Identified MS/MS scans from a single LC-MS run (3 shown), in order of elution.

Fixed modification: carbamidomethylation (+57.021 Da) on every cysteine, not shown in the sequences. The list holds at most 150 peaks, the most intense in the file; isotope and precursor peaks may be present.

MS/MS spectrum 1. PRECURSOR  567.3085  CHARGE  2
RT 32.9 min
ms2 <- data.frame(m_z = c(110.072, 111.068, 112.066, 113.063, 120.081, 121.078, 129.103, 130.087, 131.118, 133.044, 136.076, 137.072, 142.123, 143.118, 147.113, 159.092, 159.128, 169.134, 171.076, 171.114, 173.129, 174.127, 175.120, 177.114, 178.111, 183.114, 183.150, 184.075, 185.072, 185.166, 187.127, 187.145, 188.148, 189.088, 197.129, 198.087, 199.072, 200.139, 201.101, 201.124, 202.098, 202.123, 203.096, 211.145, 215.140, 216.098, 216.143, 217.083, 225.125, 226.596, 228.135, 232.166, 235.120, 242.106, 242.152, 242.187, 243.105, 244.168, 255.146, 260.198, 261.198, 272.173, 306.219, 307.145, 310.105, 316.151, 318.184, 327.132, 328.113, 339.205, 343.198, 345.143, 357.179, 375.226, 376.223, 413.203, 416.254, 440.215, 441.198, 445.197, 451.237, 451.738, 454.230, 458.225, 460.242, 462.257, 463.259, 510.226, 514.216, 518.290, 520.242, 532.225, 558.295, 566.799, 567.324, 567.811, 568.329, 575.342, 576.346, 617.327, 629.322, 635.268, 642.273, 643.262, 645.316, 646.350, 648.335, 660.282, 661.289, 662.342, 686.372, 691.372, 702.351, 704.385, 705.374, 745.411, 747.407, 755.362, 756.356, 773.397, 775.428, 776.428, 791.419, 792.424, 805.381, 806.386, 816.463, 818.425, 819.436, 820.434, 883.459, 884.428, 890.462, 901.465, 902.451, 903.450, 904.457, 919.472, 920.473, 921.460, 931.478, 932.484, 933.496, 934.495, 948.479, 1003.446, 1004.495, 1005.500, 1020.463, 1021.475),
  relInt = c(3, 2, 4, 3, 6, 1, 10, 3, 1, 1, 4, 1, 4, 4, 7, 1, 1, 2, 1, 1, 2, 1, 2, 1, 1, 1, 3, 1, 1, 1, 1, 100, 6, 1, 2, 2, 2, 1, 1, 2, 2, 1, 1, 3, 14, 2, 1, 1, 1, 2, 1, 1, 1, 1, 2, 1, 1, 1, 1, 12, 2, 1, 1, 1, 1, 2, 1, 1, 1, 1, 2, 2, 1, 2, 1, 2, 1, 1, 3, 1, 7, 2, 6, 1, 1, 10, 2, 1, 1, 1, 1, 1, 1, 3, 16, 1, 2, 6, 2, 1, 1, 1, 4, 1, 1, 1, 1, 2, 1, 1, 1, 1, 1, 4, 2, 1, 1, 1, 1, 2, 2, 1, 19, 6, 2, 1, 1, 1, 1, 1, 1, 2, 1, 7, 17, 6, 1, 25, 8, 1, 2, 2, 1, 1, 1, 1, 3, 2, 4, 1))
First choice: TIQSEISDLK
Confidence: 99%
Modifications: none
Precursor error: +4.3 ppm
Explained intensity: 64%
Fragment matches: y1 at 147.113; y2 at 260.198; y3 at 375.226; y4 at 462.257; y5 at 575.342; y6 at 704.385; y7 at 791.419; y8 at 919.472; y8(2+) at 460.242; b2 at 215.140; b3 at 343.198; y1-H2O at 129.103; y1-NH3 at 130.087; y2-H2O at 242.187; y6-H2O at 686.372; y8-H2O at 901.465; y8-NH3 at 902.451; y8-H2O(2+) at 451.237; b2-H2O at 197.129; b4-NH3 at 413.203; a2 at 187.145; IS-CO internal at 173.129; IS-H2O internal at 183.114; SE-CO internal at 189.088; QS-H2O internal at 198.087; SE-H2O internal at 199.072; IS internal at 201.124; QS internal at 216.098; SE internal at 217.083; IQ internal at 242.152; ISD internal at 316.151; QSE-H2O internal at 327.132; QSE internal at 345.143; EISD internal at 445.197; IQSE internal at 458.225; a2 iso1 at 188.148; b2 iso1 at 216.143; y2 iso1 at 261.198; y8-H2O(2+) iso1 at 451.738; y4 iso1 at 463.259; y5 iso1 at 576.346; y7 iso1 at 792.424; y8-NH3 iso1 at 903.450; y8-NH3 iso2 at 904.457; y8 iso1 at 920.473

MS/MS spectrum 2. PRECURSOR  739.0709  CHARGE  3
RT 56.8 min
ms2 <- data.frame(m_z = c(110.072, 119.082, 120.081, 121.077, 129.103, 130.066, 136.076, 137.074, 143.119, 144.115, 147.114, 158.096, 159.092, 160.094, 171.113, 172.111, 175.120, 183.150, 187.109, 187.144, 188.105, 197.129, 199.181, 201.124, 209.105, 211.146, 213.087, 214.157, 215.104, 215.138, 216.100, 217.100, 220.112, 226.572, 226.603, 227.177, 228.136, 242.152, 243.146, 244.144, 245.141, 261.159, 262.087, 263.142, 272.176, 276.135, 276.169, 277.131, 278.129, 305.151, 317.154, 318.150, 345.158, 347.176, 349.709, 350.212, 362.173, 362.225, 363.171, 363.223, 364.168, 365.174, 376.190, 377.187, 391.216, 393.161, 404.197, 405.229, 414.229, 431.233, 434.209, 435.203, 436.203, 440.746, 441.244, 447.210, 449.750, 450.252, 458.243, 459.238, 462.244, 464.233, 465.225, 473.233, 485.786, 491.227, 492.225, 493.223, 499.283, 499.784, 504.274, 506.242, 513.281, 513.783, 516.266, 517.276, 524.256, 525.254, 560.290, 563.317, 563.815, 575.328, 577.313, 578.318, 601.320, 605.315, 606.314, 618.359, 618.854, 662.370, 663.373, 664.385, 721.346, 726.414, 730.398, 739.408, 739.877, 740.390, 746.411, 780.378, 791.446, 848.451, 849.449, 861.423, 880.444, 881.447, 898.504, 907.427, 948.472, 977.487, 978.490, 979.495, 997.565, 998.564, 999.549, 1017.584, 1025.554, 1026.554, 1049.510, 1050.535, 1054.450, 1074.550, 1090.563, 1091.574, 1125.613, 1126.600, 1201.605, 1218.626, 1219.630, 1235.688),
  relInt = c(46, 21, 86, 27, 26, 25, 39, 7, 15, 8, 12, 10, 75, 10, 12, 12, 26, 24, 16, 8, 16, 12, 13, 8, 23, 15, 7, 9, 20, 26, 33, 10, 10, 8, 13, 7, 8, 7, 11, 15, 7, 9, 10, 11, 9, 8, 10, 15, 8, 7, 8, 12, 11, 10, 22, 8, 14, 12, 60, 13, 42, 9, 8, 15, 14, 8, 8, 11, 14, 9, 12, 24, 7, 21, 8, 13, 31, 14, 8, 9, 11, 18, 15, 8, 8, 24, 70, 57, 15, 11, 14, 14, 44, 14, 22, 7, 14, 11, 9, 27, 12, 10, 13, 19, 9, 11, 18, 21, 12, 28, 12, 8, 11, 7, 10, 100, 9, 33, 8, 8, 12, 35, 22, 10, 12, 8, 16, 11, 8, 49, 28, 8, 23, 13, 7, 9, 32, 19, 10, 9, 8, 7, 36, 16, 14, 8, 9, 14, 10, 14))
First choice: AHAVHPITAVQIEWSLWTR
Confidence: 99%
Modifications: none
Precursor error: +9.5 ppm
Explained intensity: 29%
Fragment matches: y1 at 175.120; y2 at 276.169; y3 at 462.244; y4 at 575.328; y5 at 662.370; y6 at 848.451; y7 at 977.487; y8 at 1090.563; y9 at 1218.626; b2 at 209.105; b5 at 516.266; b7 at 726.414; b8(2+) at 414.229; b9 at 898.504; b9(2+) at 449.750; b10 at 997.565; b10(2+) at 499.283; b11 at 1125.613; b11(2+) at 563.317; y1-NH3 at 158.096; y9-NH3 at 1201.605; b8-H2O(2+) at 405.229; b9-H2O(2+) at 440.746; imm. H at 110.072; imm. W at 159.092; imm. W iso1 at 160.094; b9-H2O(2+) iso1 at 441.244; b9(2+) iso1 at 450.252; b10(2+) iso1 at 499.784; b11(2+) iso1 at 563.815; y5 iso1 at 663.373; y6 iso1 at 849.449; y7 iso1 at 978.490; y7 iso2 at 979.495; b10 iso1 at 998.564; y8 iso1 at 1091.574; y9 iso1 at 1219.630

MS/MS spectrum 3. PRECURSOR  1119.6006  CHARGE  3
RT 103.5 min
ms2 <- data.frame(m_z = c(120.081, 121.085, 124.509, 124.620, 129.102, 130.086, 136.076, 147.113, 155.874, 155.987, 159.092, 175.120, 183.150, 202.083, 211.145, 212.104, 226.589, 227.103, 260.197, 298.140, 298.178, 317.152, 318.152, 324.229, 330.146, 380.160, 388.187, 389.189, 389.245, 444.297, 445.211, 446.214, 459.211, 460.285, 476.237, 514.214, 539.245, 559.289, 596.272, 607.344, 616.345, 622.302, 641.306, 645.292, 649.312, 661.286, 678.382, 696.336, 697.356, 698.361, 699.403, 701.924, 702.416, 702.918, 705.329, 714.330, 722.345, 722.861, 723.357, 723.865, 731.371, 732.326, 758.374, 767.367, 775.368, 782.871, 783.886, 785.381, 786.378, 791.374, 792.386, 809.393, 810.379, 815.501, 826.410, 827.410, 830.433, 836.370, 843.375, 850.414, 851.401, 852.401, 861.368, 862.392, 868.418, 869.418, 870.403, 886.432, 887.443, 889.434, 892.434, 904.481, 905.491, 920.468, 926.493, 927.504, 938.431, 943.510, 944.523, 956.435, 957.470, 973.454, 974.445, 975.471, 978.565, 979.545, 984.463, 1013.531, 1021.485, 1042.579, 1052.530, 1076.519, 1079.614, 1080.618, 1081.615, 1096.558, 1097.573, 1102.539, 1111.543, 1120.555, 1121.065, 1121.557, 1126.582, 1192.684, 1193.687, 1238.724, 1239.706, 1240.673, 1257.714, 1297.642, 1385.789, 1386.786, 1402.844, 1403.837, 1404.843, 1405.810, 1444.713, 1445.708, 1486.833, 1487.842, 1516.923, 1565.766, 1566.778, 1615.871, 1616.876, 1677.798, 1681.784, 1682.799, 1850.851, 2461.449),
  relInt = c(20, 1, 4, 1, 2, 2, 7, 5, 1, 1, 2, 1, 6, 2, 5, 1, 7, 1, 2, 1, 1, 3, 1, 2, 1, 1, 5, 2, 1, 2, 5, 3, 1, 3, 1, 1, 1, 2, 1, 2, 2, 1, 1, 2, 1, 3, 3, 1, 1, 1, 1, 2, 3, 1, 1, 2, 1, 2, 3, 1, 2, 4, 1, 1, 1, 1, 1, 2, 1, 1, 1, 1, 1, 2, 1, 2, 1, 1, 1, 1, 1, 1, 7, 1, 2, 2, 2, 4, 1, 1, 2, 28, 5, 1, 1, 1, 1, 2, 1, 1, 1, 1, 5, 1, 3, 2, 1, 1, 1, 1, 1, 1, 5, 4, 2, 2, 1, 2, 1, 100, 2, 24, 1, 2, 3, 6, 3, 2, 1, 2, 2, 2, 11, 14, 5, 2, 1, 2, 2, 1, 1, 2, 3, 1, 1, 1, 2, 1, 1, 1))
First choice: NSSGPLGTATPISNFYSFLPLLTYNQISLIK
Confidence: 90%
Modifications: none
Precursor error: +2.9 ppm
Explained intensity: 26%
From protein: DNA-directed RNA polymerase subunit beta'' (rpoC2, P56764)
Fragment matches: y1 at 147.113; y2 at 260.197; y7 at 815.501; y8 at 978.565; y9 at 1079.614; y10 at 1192.684; y12 at 1402.844; y12(2+) at 701.924; b2 at 202.083; b9 at 785.381; b10 at 886.432; b12 at 1096.558; b14 at 1297.642; b15 at 1444.713; y1-H2O at 129.102; y1-NH3 at 130.086; b6-NH3 at 539.245; b7-NH3 at 596.272; b8-H2O at 696.336; b9-H2O at 767.367; b10-H2O at 868.418; b17-NH3 at 1677.798; PIS internal at 298.178; LPL internal at 324.229; PISNF internal at 559.289; imm. F at 120.081; imm. Y at 136.076; imm. F iso1 at 121.085; b9 iso1 at 786.378; b10-H2O iso1 at 869.418; y9 iso1 at 1080.618; y9 iso2 at 1081.615; y10 iso1 at 1193.687; y12 iso1 at 1403.837; y12 iso2 at 1404.843; b15 iso1 at 1445.708

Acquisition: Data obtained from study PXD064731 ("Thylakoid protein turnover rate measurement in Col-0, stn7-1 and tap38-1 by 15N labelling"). Species sampled: Arabidopsis thaliana. Conditions of this sample: strain: Col-0; genotype: wild type; treatment: 15N metabolic labelling. The digesting enzyme was trypsin. These are HCD spectra acquired on Orbitrap Exploris 240.